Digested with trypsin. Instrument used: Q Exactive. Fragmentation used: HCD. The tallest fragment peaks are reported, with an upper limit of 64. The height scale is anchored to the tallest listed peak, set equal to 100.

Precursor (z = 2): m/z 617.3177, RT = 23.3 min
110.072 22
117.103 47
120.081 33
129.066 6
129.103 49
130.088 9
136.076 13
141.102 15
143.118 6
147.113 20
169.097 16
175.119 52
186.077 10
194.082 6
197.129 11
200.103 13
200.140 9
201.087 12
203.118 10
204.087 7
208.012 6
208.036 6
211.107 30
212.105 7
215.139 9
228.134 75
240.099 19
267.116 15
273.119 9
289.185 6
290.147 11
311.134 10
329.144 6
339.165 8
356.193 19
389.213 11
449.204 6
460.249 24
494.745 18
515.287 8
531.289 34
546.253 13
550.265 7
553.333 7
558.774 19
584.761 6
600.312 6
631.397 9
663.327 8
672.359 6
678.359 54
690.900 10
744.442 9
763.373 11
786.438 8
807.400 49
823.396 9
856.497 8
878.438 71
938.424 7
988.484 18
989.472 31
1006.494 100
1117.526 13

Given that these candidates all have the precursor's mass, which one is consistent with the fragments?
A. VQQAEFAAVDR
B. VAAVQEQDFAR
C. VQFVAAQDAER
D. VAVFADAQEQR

Option A.

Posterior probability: 99%
Peak identities:
mz,ion
1006.494,y9+
228.134,b2+
878.438,y8+
678.359,y6+
175.119,y1+
807.400,y7+
531.289,y5+
120.081,Imm-F
989.472,y9-NH3+
211.107,b2-NH3+
460.249,y4+
356.193,b3+
558.774,y10-H2O++
988.484,y9-H2O+
494.745,y9-H2O++
200.103,internal QA
1117.526,y10-NH3+
201.087,internal AE
389.213,y3+
290.147,y2+
311.134,internal QAE-H2O
200.140,a2+
273.119,y2-NH3+
339.165,b3-NH3+
329.144,internal QAE